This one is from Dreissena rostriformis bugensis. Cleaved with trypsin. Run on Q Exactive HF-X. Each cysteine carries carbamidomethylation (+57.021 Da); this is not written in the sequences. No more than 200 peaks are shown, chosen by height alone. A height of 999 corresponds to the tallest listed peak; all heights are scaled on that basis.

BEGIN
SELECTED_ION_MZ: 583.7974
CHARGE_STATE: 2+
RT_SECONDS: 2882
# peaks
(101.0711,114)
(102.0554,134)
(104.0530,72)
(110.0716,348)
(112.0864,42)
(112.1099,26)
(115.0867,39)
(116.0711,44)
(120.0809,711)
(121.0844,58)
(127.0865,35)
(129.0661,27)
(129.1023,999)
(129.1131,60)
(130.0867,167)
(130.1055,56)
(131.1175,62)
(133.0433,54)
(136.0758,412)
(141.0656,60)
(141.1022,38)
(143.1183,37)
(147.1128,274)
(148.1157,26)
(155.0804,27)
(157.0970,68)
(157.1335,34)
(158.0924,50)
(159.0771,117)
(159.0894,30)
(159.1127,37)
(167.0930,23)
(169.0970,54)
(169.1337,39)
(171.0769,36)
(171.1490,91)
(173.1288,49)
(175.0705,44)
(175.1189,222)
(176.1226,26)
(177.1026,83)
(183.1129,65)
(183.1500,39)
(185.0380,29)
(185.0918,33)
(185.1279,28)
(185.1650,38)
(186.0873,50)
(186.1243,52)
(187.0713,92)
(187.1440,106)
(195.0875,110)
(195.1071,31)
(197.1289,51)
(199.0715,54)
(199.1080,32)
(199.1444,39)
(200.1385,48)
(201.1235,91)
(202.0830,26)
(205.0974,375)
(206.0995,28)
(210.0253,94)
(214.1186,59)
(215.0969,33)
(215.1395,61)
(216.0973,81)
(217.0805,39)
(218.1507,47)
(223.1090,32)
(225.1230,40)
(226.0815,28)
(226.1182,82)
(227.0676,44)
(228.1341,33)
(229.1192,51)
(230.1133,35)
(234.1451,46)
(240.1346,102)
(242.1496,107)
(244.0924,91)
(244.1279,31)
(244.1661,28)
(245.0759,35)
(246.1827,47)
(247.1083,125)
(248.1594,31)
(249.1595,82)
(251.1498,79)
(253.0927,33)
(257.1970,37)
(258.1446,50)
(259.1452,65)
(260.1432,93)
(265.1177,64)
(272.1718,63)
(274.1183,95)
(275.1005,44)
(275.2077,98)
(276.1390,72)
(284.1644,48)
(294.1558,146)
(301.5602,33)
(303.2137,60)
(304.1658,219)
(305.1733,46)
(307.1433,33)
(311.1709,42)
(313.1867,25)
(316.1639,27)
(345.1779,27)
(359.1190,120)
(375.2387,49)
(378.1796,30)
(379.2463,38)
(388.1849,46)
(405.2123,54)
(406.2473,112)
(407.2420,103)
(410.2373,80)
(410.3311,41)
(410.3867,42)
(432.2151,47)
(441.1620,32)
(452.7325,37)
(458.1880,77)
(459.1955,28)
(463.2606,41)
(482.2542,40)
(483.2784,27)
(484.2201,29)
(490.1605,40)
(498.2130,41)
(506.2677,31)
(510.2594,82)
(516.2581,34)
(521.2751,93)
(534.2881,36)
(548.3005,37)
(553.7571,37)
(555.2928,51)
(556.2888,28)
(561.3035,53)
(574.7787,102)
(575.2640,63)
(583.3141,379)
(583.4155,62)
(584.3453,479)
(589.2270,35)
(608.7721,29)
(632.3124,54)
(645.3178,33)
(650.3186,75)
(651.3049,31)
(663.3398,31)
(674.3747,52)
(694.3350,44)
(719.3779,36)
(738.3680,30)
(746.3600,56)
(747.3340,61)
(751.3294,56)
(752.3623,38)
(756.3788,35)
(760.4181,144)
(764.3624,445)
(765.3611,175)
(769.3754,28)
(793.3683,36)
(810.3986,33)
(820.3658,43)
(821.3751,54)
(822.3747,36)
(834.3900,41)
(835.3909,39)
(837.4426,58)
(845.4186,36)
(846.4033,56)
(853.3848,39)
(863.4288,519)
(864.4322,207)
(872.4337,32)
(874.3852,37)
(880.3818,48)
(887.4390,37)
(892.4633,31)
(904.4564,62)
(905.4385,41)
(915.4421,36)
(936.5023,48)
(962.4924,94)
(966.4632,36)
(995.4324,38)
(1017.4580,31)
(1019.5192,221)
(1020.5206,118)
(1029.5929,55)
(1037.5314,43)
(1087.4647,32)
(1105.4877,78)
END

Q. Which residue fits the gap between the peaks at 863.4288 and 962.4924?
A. The distance between the peaks is 99.0636, which fits the residue mass of valine (V), 99.0684.

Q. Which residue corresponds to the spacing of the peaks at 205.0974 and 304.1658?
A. With a residue mass of 99.0684, valine (V) matches the gap of 99.0684.

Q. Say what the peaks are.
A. {"147.1128": "y1", "275.2077": "y2", "406.2473": "y3", "521.2751": "y4", "650.3186": "y5", "764.3624": "y6", "863.4288": "y7", "432.2151": "y7++", "962.4924": "y8", "1019.5192": "y9", "510.2594": "y9++", "205.0974": "b2", "304.1658": "b3", "129.1023": "y1-H2O", "130.0867": "y1-NH3", "257.1970": "y2-H2O", "632.3124": "y5-H2O", "747.3340": "y6-NH3", "845.4186": "y7-H2O", "846.4033": "y7-NH3", "177.1026": "a2", "313.1867": "VVN internal", "359.1190": "NED internal", "458.1880": "VNED internal", "490.1605": "NEDM internal", "102.0554": "imm E", "104.0530": "imm M", "120.0809": "imm F", "121.0844": "imm F isotope", "130.1055": "y1-H2O isotope", "148.1157": "y1 isotope", "206.0995": "b2 isotope", "459.1955": "VNED internal isotope", "765.3611": "y6 isotope", "864.4322": "y7 isotope", "1020.5206": "y9 isotope"}

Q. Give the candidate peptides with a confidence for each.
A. FGVVNEDMKK (99%)

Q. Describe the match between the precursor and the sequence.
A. Computed m/z 583.7973, giving +0.1 ppm error.

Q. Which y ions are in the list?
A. y1, y2, y3, y4, y5, y6, y7, y8 and y9.